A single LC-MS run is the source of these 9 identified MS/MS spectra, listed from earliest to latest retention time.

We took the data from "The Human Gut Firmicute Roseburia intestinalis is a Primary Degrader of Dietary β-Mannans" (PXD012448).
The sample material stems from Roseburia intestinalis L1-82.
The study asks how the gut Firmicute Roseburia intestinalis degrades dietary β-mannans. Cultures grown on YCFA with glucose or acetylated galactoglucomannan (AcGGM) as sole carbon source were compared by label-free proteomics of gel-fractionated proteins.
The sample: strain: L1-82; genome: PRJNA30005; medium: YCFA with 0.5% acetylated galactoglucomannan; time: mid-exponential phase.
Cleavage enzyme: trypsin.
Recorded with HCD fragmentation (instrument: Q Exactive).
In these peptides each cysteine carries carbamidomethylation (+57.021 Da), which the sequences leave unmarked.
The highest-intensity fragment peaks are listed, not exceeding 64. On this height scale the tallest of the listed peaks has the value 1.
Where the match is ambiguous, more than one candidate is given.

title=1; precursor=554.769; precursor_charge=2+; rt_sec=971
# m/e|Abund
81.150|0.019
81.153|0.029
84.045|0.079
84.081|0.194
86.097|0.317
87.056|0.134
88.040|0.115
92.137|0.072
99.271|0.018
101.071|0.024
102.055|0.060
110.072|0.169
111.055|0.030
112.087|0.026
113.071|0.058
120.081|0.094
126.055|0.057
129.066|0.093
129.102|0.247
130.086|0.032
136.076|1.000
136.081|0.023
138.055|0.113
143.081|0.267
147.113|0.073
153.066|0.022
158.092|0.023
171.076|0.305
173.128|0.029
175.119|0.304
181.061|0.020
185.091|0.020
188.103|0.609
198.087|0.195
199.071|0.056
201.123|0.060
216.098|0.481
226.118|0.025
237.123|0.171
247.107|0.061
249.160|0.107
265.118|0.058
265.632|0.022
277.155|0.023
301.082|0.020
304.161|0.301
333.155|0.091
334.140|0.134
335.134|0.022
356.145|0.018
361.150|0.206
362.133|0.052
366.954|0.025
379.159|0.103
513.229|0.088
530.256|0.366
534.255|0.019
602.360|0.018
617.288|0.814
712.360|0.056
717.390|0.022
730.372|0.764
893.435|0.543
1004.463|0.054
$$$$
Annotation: 175.119 -> y1 +R | 304.161 -> y2 +E | 530.256 -> y4 +PE | 265.632 -> y4^2 | 617.288 -> y5 +S | 730.372 -> y6 +L | 893.435 -> y7 +Y | 216.098 -> b2 +NT | 379.159 -> b3 +Y | 158.092 -> y1-17 | 513.229 -> y4-17 | 712.360 -> y6-18 | 198.087 -> b2-18 | 199.071 -> b2-17 | 361.150 -> b3-18 | 362.133 -> b3-17 | 87.056 -> a1 | 188.103 -> a2 | 173.128 -> int(LS-28) | 185.091 -> int(SP) | 201.123 -> int(LS) | 237.123 -> int(TY-28) | 247.107 -> int(TY-18) | 249.160 -> int(YL-28) | 265.118 -> int(TY) | 277.155 -> int(YL) | 356.145 -> int(PEE) | 84.045 -> imm(E-18) | 86.097 -> imm(L/I) | 102.055 -> imm(E) | 112.087 -> imm(R-17) | 136.076 -> imm(Y)
Suggested sequence: NTYLSPEER (99%)
Calculated monoisotopic mass: 1107.5197 Da
Bond coverage: 6 of 8

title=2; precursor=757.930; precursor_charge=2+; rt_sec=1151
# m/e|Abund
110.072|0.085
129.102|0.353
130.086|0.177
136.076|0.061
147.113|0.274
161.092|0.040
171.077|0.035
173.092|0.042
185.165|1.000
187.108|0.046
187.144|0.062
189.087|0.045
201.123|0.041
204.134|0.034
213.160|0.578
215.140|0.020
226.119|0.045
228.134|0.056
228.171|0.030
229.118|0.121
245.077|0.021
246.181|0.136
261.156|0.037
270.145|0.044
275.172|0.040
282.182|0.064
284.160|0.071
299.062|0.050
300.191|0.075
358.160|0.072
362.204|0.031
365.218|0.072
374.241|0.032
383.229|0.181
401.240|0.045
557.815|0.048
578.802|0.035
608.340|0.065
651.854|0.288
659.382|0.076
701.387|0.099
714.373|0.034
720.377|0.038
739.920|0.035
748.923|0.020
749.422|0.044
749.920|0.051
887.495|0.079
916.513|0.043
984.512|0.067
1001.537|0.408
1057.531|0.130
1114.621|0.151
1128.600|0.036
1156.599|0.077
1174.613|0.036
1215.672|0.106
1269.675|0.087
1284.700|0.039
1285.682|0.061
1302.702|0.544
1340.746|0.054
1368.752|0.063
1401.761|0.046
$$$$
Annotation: 147.113 -> y1 +K | 246.181 -> y2 +V | 374.241 -> y3 +Q | 659.382 -> y5 +RE | 887.495 -> y7 +EV | 1001.537 -> y8 +N | 1114.621 -> y9 +I | 557.815 -> y9^2 | 1215.672 -> y10 +T | 608.340 -> y10^2 | 1302.702 -> y11 +S | 651.854 -> y11^2 | 1401.761 -> y12 +V | 701.387 -> y12^2 | 213.160 -> b2 +IV | 300.191 -> b3 +S | 401.240 -> b4 +T | 1269.675 -> b11 | 1368.752 -> b12 +V | 129.102 -> y1-18 | 130.086 -> y1-17 | 228.171 -> y2-18 | 984.512 -> y8-17 | 1284.700 -> y11-18 | 1285.682 -> y11-17 | 282.182 -> b3-18 | 383.229 -> b4-18 | 185.165 -> a2 | 1340.746 -> a12 | 748.923 -> precursor-18^2 | 749.422 -> precursor-17^2 | 161.092 -> int(ST-28) | 171.077 -> int(ST-18) | 187.108 -> int(VS) | 187.144 -> int(TI-28) | 189.087 -> int(ST) | 201.123 -> int(EV-28) | 215.140 -> int(TI) | 228.134 -> int(IN) | 229.118 -> int(EV) | 749.920 -> precursor-17^2+i
Suggested sequence: IVSTINEVREQVK (99%)
Calculated monoisotopic mass: 1513.8464 Da
Bond coverage: 10 of 12

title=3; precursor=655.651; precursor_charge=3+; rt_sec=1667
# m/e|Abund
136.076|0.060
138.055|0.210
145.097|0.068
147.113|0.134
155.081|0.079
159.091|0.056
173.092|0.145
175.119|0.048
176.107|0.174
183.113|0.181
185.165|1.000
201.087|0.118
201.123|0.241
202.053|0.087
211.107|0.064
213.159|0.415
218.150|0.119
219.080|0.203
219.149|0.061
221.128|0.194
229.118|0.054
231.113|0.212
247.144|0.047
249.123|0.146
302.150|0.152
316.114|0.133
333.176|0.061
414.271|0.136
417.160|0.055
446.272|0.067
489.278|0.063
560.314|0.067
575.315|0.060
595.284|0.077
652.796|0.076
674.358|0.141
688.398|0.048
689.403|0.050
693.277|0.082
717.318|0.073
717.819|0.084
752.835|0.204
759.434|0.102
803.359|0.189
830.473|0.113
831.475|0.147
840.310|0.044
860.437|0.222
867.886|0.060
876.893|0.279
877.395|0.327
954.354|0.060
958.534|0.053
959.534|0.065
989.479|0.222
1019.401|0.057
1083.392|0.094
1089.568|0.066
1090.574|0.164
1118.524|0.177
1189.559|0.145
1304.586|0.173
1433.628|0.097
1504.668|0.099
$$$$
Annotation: 147.113 -> y1 +K | 333.176 -> y3 +GE | 489.278 -> y4 +R | 560.314 -> y5 +A | 674.358 -> y6 +N | 860.437 -> y7 +W | 989.479 -> y8 +E | 1118.524 -> y9 +E | 1189.559 -> y10 +A | 595.284 -> y10^2 | 1304.586 -> y11 +D | 652.796 -> y11^2 | 1433.628 -> y12 +E | 717.318 -> y12^2 | 1504.668 -> y13 +A | 752.835 -> y13^2 | 803.359 -> y14^2 +T | 876.893 -> y15^2 +F | 213.159 -> b2 +IV | 867.886 -> y15-18^2 | 185.165 -> a2 | 145.097 -> int(TA-28) | 155.081 -> int(TA-18) | 173.092 -> int(TA) | 201.087 -> int(AE) | 219.149 -> int(VF-28) | 221.128 -> int(FT-28) | 231.113 -> int(FT-18) | 247.144 -> int(VF) | 249.123 -> int(FT) | 316.114 -> int(AED) | 417.160 -> int(TAED) | 159.091 -> imm(W) | 717.819 -> y12^2+i | 877.395 -> y15^2+i
Suggested sequence: IVFTAEDAEEWNARGEK (99%)
Calculated monoisotopic mass: 1963.9276 Da
Bond coverage: 14 of 16
Likely also present: AM(+15.99)MQAAIEGLTR (2+), giving 175.119 -> y1 | 219.080 -> b2 | 446.272 -> y4 | 575.315 -> y5 | 688.398 -> y6 | 759.434 -> y7 | 830.473 -> y8 | 958.534 -> y9 | 1089.568 -> y10

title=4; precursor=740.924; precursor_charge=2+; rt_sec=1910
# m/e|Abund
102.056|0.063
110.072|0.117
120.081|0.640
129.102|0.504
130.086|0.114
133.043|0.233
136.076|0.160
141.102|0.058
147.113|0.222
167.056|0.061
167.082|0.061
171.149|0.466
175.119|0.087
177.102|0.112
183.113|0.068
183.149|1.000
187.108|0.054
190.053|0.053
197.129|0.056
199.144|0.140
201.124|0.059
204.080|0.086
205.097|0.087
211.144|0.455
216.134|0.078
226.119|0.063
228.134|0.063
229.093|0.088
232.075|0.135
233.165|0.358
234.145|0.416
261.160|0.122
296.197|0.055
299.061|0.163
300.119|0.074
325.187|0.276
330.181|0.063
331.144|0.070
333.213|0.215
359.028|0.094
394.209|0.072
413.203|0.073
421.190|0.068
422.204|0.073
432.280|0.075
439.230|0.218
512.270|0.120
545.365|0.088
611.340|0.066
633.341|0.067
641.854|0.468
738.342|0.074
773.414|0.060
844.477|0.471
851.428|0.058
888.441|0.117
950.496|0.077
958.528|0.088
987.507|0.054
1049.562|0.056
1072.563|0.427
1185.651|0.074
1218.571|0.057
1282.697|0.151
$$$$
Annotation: 147.113 -> y1 +K | 234.145 -> y2 +S | 333.213 -> y3 +V | 432.280 -> y4 +V | 545.365 -> y5 +L | 844.477 -> y8 +PSD | 958.528 -> y9 +N | 1072.563 -> y10 +N | 1185.651 -> y11 +I | 1282.697 -> y12 +P | 641.854 -> y12^2 | 199.144 -> b2 +VV | 296.197 -> b3 +P | 1049.562 -> b10 | 129.102 -> y1-18 | 130.086 -> y1-17 | 216.134 -> y2-18 | 633.341 -> y12-17^2 | 171.149 -> a2 | 300.119 -> int(PSD) | 325.187 -> int(PIN) | 413.203 -> int(PSDL) | 439.230 -> int(PINN) | 512.270 -> int(PSDLV) | 611.340 -> int(PSDLVV)
Suggested sequence: VVPINNPSDLVVSK (99%)
Calculated monoisotopic mass: 1479.8297 Da
Bond coverage: 10 of 13

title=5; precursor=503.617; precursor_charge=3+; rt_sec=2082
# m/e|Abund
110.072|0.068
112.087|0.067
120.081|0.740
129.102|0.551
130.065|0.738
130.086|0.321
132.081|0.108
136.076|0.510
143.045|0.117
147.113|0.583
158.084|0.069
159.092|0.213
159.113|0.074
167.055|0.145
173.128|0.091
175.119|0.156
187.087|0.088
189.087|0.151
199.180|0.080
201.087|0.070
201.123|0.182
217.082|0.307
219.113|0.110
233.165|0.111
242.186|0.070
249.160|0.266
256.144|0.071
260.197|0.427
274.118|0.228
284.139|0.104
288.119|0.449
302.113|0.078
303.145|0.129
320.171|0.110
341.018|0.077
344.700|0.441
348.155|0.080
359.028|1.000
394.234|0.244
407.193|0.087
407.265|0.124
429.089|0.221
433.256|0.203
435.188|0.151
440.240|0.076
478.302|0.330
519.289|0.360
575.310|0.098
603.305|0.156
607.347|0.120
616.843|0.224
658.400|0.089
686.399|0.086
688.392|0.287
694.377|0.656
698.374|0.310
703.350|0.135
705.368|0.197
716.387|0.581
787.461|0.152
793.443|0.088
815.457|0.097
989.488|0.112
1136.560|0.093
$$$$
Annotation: 147.113 -> y1 +K | 260.197 -> y2 +L | 407.265 -> y3 +F | 478.302 -> y4 +A | 607.347 -> y5 +E | 694.377 -> y6 +S | 793.443 -> y7 +V | 616.843 -> y10^2 +RPW | 698.374 -> y11^2 +Y | 433.256 -> b3 +LYR | 716.387 -> b5 +PW | 815.457 -> b6 +V | 129.102 -> y1-18 | 130.086 -> y1-17 | 242.186 -> y2-18 | 249.160 -> a2 | 688.392 -> a5 | 787.461 -> a6 | 189.087 -> int(SE-28) | 201.087 -> int(EA) | 217.082 -> int(SE) | 219.113 -> int(AF) | 256.144 -> int(PW-28) | 284.139 -> int(PW) | 288.119 -> int(SEA) | 320.171 -> int(YR) | 348.155 -> int(EAF) | 435.188 -> int(SEAF) | 440.240 -> int(RPW) | 603.305 -> int(YRPW) | 112.087 -> imm(R-17) | 120.081 -> imm(F) | 136.076 -> imm(Y) | 159.092 -> imm(W)
Suggested sequence: LYRPWVSEAFLK (99%)
Calculated monoisotopic mass: 1507.8187 Da
Bond coverage: 10 of 11

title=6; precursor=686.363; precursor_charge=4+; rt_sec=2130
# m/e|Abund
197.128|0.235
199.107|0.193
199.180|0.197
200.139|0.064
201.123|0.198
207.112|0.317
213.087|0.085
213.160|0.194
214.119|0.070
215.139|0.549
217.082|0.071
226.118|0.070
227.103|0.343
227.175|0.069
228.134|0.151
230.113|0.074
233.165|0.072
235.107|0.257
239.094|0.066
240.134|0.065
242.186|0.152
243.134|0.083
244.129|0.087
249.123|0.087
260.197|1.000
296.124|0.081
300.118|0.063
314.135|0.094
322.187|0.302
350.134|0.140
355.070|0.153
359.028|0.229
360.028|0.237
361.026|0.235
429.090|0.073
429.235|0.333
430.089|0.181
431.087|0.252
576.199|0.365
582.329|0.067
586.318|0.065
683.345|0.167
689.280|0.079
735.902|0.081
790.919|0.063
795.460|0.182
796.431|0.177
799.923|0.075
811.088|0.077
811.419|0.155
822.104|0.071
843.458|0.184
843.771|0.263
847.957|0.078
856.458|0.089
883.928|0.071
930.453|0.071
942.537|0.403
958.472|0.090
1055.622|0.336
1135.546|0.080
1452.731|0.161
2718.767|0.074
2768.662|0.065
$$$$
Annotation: 260.197 -> y2 +LK | 586.318 -> y5 +PND | 843.458 -> y7 +TR | 942.537 -> y8 +V | 1055.622 -> y9 +I | 799.923 -> y14^2 | 856.458 -> y15^2 +L | 811.088 -> y21^3 | 215.139 -> b2 +TL | 242.186 -> y2-18 | 790.919 -> y14-18^2 | 847.957 -> y15-17^2 | 197.128 -> b2-18 | 296.124 -> int(PSE-18) | 314.135 -> int(PSE) | 576.199 -> int(PSEM(+15.99)D) | 689.280 -> int(PSEM(+15.99)DI) | 811.419 -> y21^3+i
Suggested sequence: TLPSEM(+15.99)DIKLEGDEIIVTRPNDLK (90%)
Calculated monoisotopic mass: 2741.4157 Da
Bond coverage: 9 of 23

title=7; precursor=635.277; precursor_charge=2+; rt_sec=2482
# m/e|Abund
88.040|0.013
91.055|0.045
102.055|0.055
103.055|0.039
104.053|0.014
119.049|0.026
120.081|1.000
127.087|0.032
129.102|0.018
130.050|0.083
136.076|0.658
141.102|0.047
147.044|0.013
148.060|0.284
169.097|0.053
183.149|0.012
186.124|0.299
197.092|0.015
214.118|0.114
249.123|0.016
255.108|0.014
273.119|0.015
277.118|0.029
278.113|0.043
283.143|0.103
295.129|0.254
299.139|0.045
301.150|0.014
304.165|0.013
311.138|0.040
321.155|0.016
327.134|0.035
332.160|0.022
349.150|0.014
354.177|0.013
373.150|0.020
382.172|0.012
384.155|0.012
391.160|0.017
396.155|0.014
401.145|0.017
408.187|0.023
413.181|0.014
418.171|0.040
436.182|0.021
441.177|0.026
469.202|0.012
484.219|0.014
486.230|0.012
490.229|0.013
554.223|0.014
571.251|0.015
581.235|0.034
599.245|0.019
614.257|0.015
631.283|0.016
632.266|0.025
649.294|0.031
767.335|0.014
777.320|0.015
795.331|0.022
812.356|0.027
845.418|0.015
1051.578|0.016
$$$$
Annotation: 148.060 -> y1 +E | 295.129 -> y2 +F | 214.118 -> b2 +NV | 301.150 -> b3 +S | 486.230 -> b6 +AGG | 649.294 -> b7 +Y | 812.356 -> b8 +Y | 130.050 -> y1-18 | 277.118 -> y2-18 | 197.092 -> b2-17 | 283.143 -> b3-18 | 354.177 -> b4-18 | 469.202 -> b6-17 | 631.283 -> b7-18 | 632.266 -> b7-17 | 795.331 -> b8-17 | 186.124 -> a2 | 273.119 -> int(SAGG) | 278.113 -> int(GGY) | 299.139 -> int(YY-28) | 311.138 -> int(YF) | 327.134 -> int(YY) | 349.150 -> int(AGGY) | 384.155 -> int(GYY) | 441.177 -> int(GGYY) | 102.055 -> imm(E) | 120.081 -> imm(F) | 136.076 -> imm(Y)
Suggested sequence: NVSAGGYYYFE (99%)
Calculated monoisotopic mass: 1268.5350 Da
Bond coverage: 7 of 10

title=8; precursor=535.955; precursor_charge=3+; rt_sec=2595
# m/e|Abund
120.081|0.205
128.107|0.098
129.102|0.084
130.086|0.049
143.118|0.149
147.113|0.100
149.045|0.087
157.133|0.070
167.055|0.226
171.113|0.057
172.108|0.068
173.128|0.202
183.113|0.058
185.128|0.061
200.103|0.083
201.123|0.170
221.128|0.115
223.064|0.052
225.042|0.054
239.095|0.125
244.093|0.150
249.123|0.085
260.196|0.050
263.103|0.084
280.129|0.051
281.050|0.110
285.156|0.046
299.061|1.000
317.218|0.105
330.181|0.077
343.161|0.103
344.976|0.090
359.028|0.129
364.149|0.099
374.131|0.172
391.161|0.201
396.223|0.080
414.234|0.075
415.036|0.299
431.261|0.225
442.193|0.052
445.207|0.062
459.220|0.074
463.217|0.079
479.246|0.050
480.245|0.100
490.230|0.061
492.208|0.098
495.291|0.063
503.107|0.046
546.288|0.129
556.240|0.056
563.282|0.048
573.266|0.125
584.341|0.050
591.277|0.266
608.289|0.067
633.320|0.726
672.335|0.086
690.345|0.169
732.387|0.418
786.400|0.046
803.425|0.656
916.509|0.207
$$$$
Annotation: 147.113 -> y1 +K | 260.196 -> y2 +I | 317.218 -> y3 +G | 431.261 -> y4 +N | 546.288 -> y5 +D | 633.320 -> y6 +S | 732.387 -> y7 +V | 916.509 -> y9 +LA | 201.123 -> b2 +VT | 463.217 -> b4 +FD | 591.277 -> b5 +Q | 690.345 -> b6 +V | 803.425 -> b7 +L | 129.102 -> y1-18 | 130.086 -> y1-17 | 414.234 -> y4-17 | 183.113 -> b2-18 | 330.181 -> b3-18 | 445.207 -> b4-18 | 573.266 -> b5-18 | 672.335 -> b6-18 | 786.400 -> b7-17 | 173.128 -> a2 | 563.282 -> a5 | 143.118 -> int(AV-28) | 157.133 -> int(LA-28) | 171.113 -> int(AV) | 185.128 -> int(LA) | 221.128 -> int(TF-28) | 244.093 -> int(DQ) | 249.123 -> int(TF) | 263.103 -> int(FD) | 285.156 -> int(NGI) | 343.161 -> int(DQV) | 364.149 -> int(TFD) | 374.131 -> int(SDNG) | 391.161 -> int(FDQ) | 490.230 -> int(FDQV) | 492.208 -> int(TFDQ) | 120.081 -> imm(F)
Suggested sequence: VTFDQVLAVSDNGIK (99%)
Calculated monoisotopic mass: 1604.8410 Da
Bond coverage: 12 of 14

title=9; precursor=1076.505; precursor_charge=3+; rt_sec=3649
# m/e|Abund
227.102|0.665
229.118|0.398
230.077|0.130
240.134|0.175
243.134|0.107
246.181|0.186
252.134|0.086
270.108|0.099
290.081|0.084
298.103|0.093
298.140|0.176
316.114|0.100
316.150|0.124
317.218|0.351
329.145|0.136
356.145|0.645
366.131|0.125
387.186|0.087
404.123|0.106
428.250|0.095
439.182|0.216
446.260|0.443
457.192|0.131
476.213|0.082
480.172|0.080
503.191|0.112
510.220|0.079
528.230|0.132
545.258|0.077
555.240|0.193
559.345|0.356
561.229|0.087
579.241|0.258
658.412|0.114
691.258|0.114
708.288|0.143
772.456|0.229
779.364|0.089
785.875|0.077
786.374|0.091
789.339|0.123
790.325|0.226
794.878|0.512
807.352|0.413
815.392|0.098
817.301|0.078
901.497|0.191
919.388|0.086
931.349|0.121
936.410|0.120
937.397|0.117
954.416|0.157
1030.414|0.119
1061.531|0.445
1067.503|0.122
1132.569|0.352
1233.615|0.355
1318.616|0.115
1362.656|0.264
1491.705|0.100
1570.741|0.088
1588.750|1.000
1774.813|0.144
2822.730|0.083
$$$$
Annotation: 246.181 -> y2 +VK | 317.218 -> y3 +A | 446.260 -> y4 +E | 559.345 -> y5 +I | 658.412 -> y6 +V | 772.456 -> y7 +N | 901.497 -> y8 +E | 1061.531 -> y9 +C | 1132.569 -> y10 +A | 1233.615 -> y11 +T | 1362.656 -> y12 +E | 1491.705 -> y13 +E | 1588.750 -> y14 +P | 794.878 -> y14^2 | 1774.813 -> y16 +GE | 229.118 -> b2 +DL | 316.150 -> b3 +S | 708.288 -> b6 +YDN | 807.352 -> b7 +V | 954.416 -> b8 +F | 1067.503 -> b9 +I | 428.250 -> y4-18 | 1570.741 -> y14-18 | 785.875 -> y14-18^2 | 298.140 -> b3-18 | 691.258 -> b6-17 | 789.339 -> b7-18 | 790.325 -> b7-17 | 936.410 -> b8-18 | 937.397 -> b8-17 | 227.102 -> int(EP) | 230.077 -> int(DN) | 243.134 -> int(IE) | 290.081 -> int(CE) | 298.103 -> int(EGE-18) | 316.114 -> int(EGE) | 329.145 -> int(DNV) | 356.145 -> int(EPE) | 366.131 -> int(SYD) | 387.186 -> int(GTVE) | 404.123 -> int(CEN) | 457.192 -> int(PEET) | 476.213 -> int(DNVF) | 480.172 -> int(SYDN) | 503.191 -> int(CENV) | 528.230 -> int(PEETA) | 786.374 -> y14-18^2+i
Suggested sequence: DLSYDNVFIGTVEGEPEETACENVIEAVK (99%)
Calculated monoisotopic mass: 3226.4864 Da
Bond coverage: 20 of 28